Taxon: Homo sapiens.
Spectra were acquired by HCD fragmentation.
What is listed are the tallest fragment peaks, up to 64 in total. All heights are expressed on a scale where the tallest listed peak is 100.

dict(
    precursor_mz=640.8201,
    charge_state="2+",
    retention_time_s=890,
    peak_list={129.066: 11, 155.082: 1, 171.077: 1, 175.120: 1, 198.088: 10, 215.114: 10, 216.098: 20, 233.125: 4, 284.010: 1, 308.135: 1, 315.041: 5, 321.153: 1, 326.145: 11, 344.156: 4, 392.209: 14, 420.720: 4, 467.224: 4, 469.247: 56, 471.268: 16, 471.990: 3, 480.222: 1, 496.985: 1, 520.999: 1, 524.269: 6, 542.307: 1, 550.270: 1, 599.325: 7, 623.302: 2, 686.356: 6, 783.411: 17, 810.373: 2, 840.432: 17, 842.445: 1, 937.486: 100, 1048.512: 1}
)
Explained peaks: 175.120 is y1, 471.268 is y4, 542.307 is y5, 599.325 is y6, 686.356 is y7, 783.411 is y8, 392.209 is y8(2+), 840.432 is y9, 420.720 is y9(2+), 937.486 is y10, 469.247 is y10(2+), 129.066 is b2, 216.098 is b3, 344.156 is b4, 810.373 is b10, 1048.512 is y11-NH3, 524.269 is y11-H2O(2+), 198.088 is b3-H2O, 326.145 is b4-H2O, 480.222 is b6-H2O, 155.082 is int(PG), 467.224 is int(PGPSGA)
Proposed sequence: GASQPGPSGAPAQR (0.99)
Modified residues: none
Molecular formula: C52H85N19O19
Calculated monoisotopic mass: 1279.6269 Da
Intensity explained: 91%
Backbone bonds with an ion: 10 of 13
Protein: Reticulophagy regulator 3 (RETREG3, Q86VR2)
Protein positions: 412-425
Neutral mass: 1279.626 Da